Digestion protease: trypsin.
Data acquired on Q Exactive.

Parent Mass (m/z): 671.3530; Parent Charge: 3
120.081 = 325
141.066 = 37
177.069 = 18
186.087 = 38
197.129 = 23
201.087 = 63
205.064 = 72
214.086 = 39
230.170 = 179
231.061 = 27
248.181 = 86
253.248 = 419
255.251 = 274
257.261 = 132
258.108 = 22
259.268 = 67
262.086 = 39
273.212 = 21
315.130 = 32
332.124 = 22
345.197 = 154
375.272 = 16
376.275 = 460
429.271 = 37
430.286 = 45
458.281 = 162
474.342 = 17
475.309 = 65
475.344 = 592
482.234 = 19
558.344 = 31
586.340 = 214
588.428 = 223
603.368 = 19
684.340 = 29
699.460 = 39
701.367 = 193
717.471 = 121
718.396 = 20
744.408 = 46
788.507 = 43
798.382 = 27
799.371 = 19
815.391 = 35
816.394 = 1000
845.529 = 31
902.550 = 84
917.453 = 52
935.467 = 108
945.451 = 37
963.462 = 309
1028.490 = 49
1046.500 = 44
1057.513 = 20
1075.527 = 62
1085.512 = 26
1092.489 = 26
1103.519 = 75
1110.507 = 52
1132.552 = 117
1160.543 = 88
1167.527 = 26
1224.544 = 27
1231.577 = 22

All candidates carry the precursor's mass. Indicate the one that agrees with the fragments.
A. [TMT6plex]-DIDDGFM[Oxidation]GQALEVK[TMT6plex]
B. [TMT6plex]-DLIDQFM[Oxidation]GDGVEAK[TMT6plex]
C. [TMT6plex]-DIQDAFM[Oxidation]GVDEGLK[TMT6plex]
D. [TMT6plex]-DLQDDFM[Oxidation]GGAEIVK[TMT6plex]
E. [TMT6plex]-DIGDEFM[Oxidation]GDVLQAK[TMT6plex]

[TMT6plex]-DLQDDFM[Oxidation]GGAEIVK[TMT6plex] (D).

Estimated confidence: 0.99
Explained peaks: b5 = 816.394 | y2 = 475.344 | y1 = 376.275 | imm F = 120.081 | b6 = 963.462 | y3 = 588.428 | b3 = 586.340 | b4 = 701.367 | cleaved tag = 230.170 | b2 = 458.281 | b1 = 345.197 | y4 = 717.471 | a6 = 935.467 | b9-CH4SO = 1160.543 | y7 = 902.550 | b8-CH4SO = 1103.519 | internal M[Oxidation]G = 205.064 | internal AE = 201.087 | b7 = 1110.507 | a2 = 430.286 | b7-CH4SO = 1046.500 | y5 = 788.507 | y4-H2O = 699.460 | internal M[Oxidation]GG = 262.086 | internal GGA = 186.087 | b6-H2O = 945.451 | internal GGAE = 315.130 | y6 = 845.529 | a3 = 558.344 | b4-NH3 = 684.340 | b9 = 1224.544 | b5-H2O = 798.382 | internal DD = 231.061 | b8 = 1167.527 | b7-H2O = 1092.489 | b10-CH4SO = 1231.577 | internal GAE = 258.108 | b5-NH3 = 799.371 | internal M[Oxidation]G-CO = 177.069